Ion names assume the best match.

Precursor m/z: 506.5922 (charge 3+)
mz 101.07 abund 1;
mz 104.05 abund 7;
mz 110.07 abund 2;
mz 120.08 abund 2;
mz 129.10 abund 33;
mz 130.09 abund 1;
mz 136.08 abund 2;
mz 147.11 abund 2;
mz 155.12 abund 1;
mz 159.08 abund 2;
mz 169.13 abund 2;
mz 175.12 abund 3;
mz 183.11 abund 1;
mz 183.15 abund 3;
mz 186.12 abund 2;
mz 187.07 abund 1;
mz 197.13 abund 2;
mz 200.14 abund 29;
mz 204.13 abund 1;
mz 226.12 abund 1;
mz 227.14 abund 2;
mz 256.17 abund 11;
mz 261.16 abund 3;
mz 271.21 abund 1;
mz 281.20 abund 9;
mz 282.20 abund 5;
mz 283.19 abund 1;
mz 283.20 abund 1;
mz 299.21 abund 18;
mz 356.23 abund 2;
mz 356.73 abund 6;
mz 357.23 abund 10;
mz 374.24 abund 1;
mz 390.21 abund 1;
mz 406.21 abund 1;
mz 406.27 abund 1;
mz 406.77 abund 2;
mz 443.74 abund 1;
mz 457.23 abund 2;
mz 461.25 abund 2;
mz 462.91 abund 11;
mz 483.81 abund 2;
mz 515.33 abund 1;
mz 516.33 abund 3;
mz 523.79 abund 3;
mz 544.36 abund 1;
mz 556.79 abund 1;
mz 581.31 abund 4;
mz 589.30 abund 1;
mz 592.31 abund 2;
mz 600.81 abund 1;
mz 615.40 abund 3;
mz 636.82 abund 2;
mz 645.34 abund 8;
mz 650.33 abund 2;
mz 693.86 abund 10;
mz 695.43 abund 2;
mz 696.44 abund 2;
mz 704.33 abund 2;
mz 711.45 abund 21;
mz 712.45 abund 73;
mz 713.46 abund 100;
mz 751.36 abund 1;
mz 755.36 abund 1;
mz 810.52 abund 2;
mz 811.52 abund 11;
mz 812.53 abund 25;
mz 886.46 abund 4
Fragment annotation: 147.11 = y1, 204.13 = y2, 261.16 = y3, 374.24 = y4, 592.31 = y6, 523.79 = y10(2+), 581.31 = y11(2+), 645.34 = y12(2+), 693.86 = y13(2+), 462.91 = y13(3+), 129.10 = y1-18, 130.09 = y1-17, 186.12 = y2-18, 356.23 = y4-18, 636.82 = y12-17(2+), 101.07 = Q immonium, 104.05 = M immonium
First choice: MPQDGRIQMSIGGK 90%
Modified residues: none
Precursor error: +3.8 ppm
Looks chimeric with: AKVPVINLR/2 at m/z 505.33, with 175.12 = y1, 200.14 = b2, 299.21 = b3, 515.33 = y4, 711.45 = y6, 810.52 = y7

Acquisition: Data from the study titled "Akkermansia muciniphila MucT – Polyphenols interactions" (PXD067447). This one is from Akkermansia muciniphila ATCC BAA-835. Experimental condition: strain: MucT (ATCC BAA-835); material: cells; medium: basal medium; treatment: vehicle control; time: 21 h. Digestion was done with trypsin. The measurements used Orbitrap Exploris 480 as the mass spectrometer and HCD for fragmentation.